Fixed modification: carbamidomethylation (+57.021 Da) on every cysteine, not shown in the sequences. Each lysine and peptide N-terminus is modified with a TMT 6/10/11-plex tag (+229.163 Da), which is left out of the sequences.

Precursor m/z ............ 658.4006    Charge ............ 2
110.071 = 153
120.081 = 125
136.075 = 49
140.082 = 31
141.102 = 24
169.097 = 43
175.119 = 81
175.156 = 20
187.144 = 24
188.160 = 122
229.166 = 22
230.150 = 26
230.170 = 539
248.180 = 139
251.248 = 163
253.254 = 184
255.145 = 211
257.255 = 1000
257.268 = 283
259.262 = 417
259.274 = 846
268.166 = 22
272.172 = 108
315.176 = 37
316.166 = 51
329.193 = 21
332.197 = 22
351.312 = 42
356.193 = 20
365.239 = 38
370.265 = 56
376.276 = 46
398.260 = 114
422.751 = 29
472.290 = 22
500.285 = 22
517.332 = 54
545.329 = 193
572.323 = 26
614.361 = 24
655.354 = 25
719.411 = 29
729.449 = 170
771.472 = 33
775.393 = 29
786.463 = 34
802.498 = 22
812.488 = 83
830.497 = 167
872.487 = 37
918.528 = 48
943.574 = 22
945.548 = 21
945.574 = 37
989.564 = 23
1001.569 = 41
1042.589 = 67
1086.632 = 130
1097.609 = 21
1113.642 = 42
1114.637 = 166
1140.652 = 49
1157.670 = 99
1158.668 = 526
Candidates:
1) PAFLATLTPR (99%)
Calculated monoisotopic mass: 1314.7863 Da
Mass error: +0.3 ppm
Explained intensity: 27%
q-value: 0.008
Fragment assignments: 175.119 y1, 272.172 y2, 771.472 y7, 398.260 b2, 545.329 b3, 729.449 b5, 830.497 b6, 943.574 b7, 255.145 y2-NH3, 356.193 y3-NH3, 812.488 b6-H2O, 370.265 a2, 517.332 a3, 802.498 a6, 332.197 internal-AFL, 120.081 immonium F, 230.170 cleaved tag

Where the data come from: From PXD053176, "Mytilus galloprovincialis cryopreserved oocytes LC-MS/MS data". Organism: Mytilus galloprovincialis. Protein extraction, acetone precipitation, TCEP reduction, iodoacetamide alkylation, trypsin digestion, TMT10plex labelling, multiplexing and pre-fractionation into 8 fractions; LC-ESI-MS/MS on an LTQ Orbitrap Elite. Sample conditions: material: oocytes; multiplexed conditions: seawater control, DMSO 1.5 M, ethylene glycol 1.5 M, each cryoprotectant with flash freezing or monitored slow freezing; fraction: 8. Protein digestion was performed with trypsin. These spectra were measured on LTQ Orbitrap Elite.